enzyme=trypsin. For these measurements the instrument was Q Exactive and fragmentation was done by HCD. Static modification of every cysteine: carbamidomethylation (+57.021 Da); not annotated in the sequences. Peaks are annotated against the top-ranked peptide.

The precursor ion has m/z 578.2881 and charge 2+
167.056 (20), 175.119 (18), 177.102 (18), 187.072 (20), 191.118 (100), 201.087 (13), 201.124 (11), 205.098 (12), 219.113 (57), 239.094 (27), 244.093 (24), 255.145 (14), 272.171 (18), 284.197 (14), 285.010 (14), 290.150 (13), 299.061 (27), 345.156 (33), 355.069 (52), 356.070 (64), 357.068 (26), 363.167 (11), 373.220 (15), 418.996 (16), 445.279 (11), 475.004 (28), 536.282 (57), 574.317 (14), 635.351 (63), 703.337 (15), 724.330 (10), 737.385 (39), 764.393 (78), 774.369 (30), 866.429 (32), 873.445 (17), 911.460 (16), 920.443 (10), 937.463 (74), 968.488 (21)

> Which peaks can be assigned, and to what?
445.279,y4
574.317,y5 +E
737.385,y6 +Y
866.429,y7 +E
937.463,y8 +A
219.113,b2 +AF
290.150,b3 +A
920.443,y8-NH3
191.118,a2

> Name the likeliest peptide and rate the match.
- AFAEYENALK, probability 99%